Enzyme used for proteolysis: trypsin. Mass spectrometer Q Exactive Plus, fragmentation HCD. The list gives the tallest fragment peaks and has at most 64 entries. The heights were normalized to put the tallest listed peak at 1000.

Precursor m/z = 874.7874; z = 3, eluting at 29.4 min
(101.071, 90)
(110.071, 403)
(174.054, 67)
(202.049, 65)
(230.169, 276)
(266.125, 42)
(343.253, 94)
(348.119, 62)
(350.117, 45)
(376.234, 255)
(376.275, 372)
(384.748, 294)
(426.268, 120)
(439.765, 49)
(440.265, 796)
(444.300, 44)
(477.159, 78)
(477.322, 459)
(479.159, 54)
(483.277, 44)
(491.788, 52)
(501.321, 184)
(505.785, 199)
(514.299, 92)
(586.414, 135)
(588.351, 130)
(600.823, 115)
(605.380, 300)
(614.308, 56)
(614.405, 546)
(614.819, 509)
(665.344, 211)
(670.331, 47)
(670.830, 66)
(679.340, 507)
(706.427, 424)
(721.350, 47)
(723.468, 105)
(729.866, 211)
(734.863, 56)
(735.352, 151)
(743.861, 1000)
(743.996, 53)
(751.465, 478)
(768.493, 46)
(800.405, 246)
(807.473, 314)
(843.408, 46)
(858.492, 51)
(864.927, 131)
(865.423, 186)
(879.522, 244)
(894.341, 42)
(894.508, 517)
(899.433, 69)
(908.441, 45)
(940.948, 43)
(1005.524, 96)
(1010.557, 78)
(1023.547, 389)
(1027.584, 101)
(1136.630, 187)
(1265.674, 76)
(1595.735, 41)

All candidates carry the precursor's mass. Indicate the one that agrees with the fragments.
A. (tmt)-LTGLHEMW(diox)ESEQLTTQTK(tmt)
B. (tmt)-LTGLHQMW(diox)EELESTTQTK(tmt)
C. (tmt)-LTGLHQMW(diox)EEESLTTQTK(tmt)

Best fit: B

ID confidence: high
Marked peaks:
101.071 → immonium Q
110.071 → immonium H
230.169 → intact tag
266.125 → internal HQ
343.253 → b1
348.119 → internal W(diox)E
350.117 → internal MW(diox)
376.234 → b5(2+)
376.275 → y1
440.265 → b6(2+)
444.300 → b2
477.159 → internal W(diox)EE
477.322 → y2
479.159 → internal MW(diox)E
501.321 → b3
505.785 → b7(2+)
586.414 → a4
588.351 → y3-NH3
605.380 → y3
614.405 → b4
614.819 → b8(2+)
670.331 → b9-H2O(2+)
670.830 → b9-NH3(2+)
679.340 → b9(2+)
706.427 → y4
723.468 → a5
734.863 → b10-H2O(2+)
735.352 → b10-NH3(2+)
743.861 → b10(2+)
751.465 → b5
800.405 → b11(2+)
807.473 → y5
864.927 → b12(2+)
865.423 → b12(2+) 13C
879.522 → b6
894.508 → y6
899.433 → b13-H2O(2+)
908.441 → b13(2+)
1010.557 → b7
1023.547 → y7
1136.630 → y8
1265.674 → y9